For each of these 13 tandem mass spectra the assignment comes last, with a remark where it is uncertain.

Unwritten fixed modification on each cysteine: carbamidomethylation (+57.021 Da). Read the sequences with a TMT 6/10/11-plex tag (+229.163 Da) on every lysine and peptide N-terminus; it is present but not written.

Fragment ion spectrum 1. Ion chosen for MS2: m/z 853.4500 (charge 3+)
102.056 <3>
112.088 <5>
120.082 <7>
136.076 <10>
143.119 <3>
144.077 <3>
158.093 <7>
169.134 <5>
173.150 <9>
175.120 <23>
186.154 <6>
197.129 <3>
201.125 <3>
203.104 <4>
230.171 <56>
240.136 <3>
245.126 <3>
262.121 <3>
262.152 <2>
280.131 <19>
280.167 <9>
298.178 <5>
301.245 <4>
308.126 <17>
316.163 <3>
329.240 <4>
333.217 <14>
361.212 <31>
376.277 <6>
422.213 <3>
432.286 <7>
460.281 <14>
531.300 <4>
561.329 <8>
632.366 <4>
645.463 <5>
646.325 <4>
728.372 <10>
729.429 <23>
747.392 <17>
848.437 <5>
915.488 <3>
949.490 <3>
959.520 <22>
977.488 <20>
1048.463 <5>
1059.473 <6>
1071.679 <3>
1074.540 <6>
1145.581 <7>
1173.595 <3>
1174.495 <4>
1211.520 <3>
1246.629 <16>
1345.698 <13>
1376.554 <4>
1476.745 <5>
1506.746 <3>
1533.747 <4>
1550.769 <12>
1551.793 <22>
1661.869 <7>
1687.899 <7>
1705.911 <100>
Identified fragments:
- 102.056: Imm-E
- 112.088: Imm-R-NH3
- 158.093: y1-NH3
- 175.120: y1
- 230.171: cleaved tag
- 333.217: a1
- 361.212: b1
- 848.437: y7
- 977.488: y8
- 1074.540: y9
Peptide call: MIGWRVGWIVGPEQLM[+15.9949]ADVR (prob. 0.35); alternatively HLWACGYRRPALLRSDDSR (prob. 0.25); alternatively anything else (prob. 0.40)

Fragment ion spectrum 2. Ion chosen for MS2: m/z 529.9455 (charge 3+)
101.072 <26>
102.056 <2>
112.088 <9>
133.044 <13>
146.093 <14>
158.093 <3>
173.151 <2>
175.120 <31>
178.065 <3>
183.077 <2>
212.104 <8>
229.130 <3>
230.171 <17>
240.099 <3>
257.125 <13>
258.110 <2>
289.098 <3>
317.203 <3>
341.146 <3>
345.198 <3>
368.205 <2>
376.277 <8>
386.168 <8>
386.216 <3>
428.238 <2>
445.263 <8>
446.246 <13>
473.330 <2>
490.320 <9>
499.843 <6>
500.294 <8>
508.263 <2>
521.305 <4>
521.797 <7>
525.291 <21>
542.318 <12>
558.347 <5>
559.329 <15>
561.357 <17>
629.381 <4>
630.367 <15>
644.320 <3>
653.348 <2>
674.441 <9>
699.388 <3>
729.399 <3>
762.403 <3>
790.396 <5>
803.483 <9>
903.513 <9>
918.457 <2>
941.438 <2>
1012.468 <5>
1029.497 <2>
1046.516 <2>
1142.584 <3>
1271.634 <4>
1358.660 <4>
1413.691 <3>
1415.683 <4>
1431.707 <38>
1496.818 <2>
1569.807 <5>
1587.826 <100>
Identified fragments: -
Peptide call: unknown

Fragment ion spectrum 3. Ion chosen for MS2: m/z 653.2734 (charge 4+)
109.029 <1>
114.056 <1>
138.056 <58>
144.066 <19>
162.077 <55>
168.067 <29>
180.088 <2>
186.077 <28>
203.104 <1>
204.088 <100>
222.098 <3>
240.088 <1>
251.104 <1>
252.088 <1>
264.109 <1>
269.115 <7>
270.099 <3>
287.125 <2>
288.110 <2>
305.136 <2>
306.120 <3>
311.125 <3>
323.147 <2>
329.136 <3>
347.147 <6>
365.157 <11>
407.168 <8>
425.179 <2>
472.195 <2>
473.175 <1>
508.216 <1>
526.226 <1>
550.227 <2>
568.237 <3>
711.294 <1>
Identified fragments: -
Peptide call: not identified

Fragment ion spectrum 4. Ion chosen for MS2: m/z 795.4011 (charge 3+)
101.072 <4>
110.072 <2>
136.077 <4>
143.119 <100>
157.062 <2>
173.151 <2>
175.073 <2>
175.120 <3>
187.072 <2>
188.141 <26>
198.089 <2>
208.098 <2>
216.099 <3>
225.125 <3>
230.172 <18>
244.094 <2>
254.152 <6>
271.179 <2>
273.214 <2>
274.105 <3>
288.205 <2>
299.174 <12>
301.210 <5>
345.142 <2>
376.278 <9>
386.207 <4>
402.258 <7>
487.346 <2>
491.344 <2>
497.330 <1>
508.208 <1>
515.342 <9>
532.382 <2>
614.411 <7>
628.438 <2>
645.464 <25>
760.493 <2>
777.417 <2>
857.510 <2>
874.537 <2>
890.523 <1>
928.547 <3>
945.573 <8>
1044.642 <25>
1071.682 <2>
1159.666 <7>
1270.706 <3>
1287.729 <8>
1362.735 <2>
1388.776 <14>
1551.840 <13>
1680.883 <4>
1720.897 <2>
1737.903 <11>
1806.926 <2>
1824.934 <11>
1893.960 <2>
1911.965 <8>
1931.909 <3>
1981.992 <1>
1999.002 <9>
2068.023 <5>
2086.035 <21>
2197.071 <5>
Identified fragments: -
Peptide call: no peptide assigned

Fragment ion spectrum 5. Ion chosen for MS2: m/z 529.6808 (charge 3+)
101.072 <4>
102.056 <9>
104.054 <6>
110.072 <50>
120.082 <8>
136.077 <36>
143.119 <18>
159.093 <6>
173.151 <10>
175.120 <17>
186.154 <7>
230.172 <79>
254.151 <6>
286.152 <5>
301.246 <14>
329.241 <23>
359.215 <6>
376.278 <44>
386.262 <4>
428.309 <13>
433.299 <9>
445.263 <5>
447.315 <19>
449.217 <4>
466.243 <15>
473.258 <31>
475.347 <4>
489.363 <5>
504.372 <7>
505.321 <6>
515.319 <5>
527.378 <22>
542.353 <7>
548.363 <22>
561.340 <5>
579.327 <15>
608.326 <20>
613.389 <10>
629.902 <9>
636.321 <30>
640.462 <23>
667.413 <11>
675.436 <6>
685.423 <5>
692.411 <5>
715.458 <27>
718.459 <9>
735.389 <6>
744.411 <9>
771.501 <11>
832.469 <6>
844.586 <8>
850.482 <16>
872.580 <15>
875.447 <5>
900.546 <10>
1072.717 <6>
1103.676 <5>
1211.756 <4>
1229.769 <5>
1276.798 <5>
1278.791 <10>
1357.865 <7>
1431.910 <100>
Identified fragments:
- 102.056: Imm-E
- 159.093: Imm-W
- 230.172: cleaved tag
- 301.246: a1
- 329.241: b1
- 376.278: y1
- 505.321: y2
- 515.319: b2
- 629.902: y6 2+
- 715.458: y4
- 844.586: a3
- 872.580: b3
- 1072.717: y5
- 1211.756: b6
Peptide call: VWKPLEK (prob. 0.75); alternatively anything else (prob. 0.25)

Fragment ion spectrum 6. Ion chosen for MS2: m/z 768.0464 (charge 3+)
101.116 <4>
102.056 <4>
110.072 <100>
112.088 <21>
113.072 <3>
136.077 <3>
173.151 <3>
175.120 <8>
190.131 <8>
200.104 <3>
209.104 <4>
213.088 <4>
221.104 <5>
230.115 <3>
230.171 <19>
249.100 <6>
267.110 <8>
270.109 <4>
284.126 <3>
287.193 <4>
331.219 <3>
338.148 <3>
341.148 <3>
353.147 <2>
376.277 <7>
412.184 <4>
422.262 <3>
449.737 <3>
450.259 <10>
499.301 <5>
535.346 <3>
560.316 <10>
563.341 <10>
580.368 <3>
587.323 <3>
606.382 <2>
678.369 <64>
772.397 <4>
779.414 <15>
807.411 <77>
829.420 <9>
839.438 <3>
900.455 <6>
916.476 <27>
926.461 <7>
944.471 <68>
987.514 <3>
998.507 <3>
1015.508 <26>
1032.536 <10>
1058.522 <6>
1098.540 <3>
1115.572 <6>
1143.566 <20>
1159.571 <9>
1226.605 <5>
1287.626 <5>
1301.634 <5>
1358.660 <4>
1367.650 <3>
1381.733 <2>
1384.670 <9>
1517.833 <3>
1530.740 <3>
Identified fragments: -
Peptide call: none found

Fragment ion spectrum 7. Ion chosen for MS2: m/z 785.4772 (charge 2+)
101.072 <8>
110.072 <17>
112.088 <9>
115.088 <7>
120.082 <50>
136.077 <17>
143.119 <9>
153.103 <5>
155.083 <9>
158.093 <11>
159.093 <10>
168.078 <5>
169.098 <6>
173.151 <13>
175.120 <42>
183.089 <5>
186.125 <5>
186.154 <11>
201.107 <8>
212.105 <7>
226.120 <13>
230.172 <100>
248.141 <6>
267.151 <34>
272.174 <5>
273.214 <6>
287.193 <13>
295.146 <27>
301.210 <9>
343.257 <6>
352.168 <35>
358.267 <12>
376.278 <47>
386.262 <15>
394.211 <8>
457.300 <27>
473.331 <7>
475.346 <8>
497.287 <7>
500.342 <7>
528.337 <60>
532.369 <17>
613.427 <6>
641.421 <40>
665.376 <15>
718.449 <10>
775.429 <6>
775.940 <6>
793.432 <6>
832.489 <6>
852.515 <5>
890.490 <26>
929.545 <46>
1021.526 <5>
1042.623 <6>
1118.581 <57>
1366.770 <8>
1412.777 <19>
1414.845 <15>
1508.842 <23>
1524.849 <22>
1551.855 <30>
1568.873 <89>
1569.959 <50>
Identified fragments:
- 159.093: Imm-W
- 230.172: cleaved tag
- 287.193: b1
- 358.267: a2
- 376.278: y1
- 386.262: b2
- 457.300: b3
- 475.346: y2
- 500.342: a4
- 528.337: b4
- 532.369: y3
- 613.427: a5
- 641.421: b5
- 718.449: y4
- 832.489: y5
- 852.515: b7
- 929.545: y6
- 1042.623: y7
- 1569.959: parent
Peptide call: GVAALPNWGVK (prob. 0.99)

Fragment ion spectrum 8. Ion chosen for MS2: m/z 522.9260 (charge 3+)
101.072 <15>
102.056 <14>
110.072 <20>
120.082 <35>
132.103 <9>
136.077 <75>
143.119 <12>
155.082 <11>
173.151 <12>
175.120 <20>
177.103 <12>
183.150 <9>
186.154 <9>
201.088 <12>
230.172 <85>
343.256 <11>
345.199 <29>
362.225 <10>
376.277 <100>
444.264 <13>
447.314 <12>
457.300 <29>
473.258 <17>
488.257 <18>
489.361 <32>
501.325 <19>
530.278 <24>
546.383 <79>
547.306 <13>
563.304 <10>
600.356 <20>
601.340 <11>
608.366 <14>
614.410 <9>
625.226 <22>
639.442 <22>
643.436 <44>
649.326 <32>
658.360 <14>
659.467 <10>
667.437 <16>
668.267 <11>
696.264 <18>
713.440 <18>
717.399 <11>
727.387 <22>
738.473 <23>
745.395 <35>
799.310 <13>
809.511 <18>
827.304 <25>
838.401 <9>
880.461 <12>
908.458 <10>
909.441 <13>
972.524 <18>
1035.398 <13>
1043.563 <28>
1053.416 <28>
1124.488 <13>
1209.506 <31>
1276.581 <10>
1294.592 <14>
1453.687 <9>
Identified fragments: -
Peptide call: none found

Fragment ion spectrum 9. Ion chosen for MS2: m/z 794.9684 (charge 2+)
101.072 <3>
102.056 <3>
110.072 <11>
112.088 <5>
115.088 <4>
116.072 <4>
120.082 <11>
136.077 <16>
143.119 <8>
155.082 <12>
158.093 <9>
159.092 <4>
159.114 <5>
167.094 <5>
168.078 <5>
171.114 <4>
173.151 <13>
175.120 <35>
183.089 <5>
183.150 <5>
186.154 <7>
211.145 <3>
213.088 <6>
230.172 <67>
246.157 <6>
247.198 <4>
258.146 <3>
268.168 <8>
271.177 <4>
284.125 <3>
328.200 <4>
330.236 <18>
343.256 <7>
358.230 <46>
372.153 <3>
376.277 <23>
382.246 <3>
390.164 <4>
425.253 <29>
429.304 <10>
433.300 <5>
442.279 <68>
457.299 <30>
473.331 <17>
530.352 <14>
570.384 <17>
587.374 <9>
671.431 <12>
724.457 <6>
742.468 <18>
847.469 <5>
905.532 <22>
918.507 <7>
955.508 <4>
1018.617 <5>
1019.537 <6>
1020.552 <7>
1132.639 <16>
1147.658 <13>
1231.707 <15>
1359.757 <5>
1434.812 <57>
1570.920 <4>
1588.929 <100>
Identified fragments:
- 101.072: Imm-Q
- 102.056: Imm-E
- 112.088: Imm-R-NH3
- 136.077: Imm-Y
- 143.119: internal GL-CO
- 155.082: internal PG
- 158.093: y1-NH3
- 171.114: internal GL
- 175.120: y1
- 230.172: cleaved tag
- 268.168: internal PGL
- 271.177: y2-NH3
- 284.125: internal EPG
- 328.200: y3-NH3
- 330.236: a1
- 358.230: b1
- 425.253: y4-NH3
- 429.304: a2
- 442.279: y4
- 457.299: b2
- 570.384: b3
- 671.431: b4
- 724.457: b5-H2O
- 742.468: b5
- 847.469: y7
- 905.532: b6
- 918.507: y8
- 1018.617: b7
- 1132.639: y10
- 1147.658: b8
- 1231.707: y11
- 1588.929: parent
Peptide call: QVITAYLEPGLR (prob. 0.98)

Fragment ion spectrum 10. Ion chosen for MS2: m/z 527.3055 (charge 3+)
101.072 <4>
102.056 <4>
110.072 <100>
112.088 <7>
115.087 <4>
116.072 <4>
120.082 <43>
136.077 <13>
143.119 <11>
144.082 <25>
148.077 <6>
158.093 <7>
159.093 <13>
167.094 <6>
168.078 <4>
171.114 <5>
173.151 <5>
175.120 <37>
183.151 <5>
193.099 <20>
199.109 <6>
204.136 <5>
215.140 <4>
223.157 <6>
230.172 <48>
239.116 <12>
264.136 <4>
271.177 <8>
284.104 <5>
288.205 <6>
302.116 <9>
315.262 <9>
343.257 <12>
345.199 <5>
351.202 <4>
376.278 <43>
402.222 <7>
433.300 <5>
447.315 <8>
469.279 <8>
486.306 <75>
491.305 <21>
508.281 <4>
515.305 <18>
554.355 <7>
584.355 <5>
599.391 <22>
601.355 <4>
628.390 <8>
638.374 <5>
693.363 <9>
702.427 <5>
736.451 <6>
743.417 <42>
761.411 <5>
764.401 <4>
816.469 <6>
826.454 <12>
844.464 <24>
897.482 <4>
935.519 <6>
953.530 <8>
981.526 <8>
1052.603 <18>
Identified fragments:
- 110.072: Imm-H
- 112.088: Imm-R-NH3
- 143.119: internal GL-CO
- 158.093: y1-NH3
- 171.114: internal GL
- 175.120: y1
- 199.109: internal PT
- 215.140: internal TI
- 230.172: cleaved tag
- 239.116: internal TH
- 271.177: y2-NH3
- 288.205: y2
- 345.199: b1
- 402.222: b2
- 469.279: y4-NH3
- 486.306: y4
- 515.305: b3
- 599.391: y5
- 628.390: b4
- 736.451: y6
- 743.417: b5
- 816.469: a6
- 826.454: b6-H2O
- 844.464: b6
- 953.530: a7
- 981.526: b7
Peptide call: DGLLDTHIPTIR (prob. 0.99)

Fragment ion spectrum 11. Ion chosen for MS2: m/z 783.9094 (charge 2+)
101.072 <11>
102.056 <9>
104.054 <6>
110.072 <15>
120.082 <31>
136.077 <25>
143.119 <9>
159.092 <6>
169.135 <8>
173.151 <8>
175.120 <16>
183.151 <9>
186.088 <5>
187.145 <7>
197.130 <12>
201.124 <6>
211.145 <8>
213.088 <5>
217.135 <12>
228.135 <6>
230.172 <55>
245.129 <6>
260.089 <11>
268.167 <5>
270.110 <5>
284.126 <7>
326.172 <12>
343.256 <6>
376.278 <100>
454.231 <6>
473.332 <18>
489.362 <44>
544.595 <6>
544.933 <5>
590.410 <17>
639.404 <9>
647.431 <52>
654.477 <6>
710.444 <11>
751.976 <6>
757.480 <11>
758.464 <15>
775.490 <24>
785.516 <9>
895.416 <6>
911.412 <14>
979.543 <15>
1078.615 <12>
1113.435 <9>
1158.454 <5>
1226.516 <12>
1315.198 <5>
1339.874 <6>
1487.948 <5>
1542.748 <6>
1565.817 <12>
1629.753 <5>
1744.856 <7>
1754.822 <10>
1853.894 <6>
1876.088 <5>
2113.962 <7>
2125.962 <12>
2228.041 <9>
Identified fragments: -
Peptide call: unassigned

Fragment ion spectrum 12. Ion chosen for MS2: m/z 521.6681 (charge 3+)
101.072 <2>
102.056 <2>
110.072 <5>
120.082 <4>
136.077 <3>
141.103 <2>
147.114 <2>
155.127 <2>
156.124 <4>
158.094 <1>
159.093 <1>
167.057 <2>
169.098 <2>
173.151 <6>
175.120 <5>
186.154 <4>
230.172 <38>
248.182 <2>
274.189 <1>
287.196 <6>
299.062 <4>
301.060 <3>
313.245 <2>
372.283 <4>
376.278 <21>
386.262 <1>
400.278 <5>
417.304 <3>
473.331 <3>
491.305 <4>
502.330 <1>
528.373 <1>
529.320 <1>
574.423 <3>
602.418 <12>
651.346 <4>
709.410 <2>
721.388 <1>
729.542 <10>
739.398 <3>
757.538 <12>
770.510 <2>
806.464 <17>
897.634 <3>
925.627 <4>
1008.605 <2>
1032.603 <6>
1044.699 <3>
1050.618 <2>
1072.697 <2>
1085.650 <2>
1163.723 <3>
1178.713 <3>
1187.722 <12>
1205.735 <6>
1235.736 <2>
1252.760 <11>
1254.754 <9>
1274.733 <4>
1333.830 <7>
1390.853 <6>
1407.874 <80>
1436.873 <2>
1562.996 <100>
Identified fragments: -
Peptide call: none found

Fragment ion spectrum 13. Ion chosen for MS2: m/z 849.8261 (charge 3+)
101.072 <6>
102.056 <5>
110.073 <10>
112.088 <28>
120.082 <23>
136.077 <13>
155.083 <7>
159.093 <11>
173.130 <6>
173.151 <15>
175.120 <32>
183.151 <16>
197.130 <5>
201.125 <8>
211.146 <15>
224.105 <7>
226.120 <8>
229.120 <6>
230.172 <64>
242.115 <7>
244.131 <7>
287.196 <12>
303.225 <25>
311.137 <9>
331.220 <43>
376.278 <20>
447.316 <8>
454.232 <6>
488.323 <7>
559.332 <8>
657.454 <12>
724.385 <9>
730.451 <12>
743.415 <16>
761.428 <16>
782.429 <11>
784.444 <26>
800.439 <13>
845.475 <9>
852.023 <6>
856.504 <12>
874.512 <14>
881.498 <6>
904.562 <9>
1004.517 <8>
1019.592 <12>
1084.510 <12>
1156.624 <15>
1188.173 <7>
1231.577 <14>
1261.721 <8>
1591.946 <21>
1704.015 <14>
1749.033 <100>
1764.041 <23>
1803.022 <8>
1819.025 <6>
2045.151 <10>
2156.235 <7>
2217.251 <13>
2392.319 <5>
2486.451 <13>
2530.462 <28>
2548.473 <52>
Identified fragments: -
Peptide call: none found

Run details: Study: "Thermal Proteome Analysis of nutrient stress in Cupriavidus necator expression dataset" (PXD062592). The sample was sourced from Cupriavidus necator H16. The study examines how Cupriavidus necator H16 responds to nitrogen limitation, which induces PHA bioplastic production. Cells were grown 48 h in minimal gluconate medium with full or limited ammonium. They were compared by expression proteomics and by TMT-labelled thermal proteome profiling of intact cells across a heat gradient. Enzymatic digestion was performed using trypsin. Instrument | Q Exactive. Where isotope peaks gave a fragment's charge, it was converted to its singly charged m/z.